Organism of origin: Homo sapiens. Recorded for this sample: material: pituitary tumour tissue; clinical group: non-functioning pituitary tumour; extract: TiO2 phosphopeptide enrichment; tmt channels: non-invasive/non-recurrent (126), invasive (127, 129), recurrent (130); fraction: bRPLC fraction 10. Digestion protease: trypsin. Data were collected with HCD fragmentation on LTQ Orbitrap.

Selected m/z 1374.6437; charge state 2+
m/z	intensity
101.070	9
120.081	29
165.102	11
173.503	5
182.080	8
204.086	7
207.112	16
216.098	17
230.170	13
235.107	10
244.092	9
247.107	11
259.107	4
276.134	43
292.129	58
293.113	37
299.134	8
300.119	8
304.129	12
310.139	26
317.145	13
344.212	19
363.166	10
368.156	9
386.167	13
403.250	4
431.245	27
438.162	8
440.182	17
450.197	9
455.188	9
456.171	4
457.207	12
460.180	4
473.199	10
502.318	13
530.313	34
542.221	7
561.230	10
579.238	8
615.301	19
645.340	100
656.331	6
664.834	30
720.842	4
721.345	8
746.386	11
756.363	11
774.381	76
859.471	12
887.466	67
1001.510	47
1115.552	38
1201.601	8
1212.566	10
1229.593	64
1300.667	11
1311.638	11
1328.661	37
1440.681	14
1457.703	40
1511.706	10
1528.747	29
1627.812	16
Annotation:
y1 182.08
y2 310.14
y3 457.21
b1 344.21
b2 431.25
b3 530.31
b4 645.34
b5 774.38
b6 887.47
b7 1001.51
b8 1115.55
b9 1229.59
b10 1328.66
b11 1457.70
b12 1528.75
b13 1627.81
y2-H2O 292.13
y2-NH3 293.11
y3-NH3 440.18
b9-NH3 1212.57
b10-NH3 1311.64
b11-NH3 1440.68
b12-NH3 1511.71
a2 403.25
a3 502.32
a5 746.39
a6 859.47
a9 1201.60
a10 1300.67
int. SF-CO 207.11
int. SQ 216.10
int. SF 235.11
int. FQ 276.13
int. SQT-H2O 299.13
int. SQT 317.15
int. SFQ 363.17
int. SSFQ 450.20
Imm-Q 101.07
Imm-F 120.08
whole tag 230.17
ID: (tmt)-NSVDELNNNVEAVSQTSSSSFQY
Estimated confidence: 0.99
Formula: C112[13C]4H179N30[15N]O46 | Theoretical neutral mass: 2747.2725 Da | Explained intensity: 82% | Cleavages seen: 16 of 22 | Protein's organism: Homo sapiens | Cleavage: one end was not made by the enzyme | Order taken from the database: S14-S20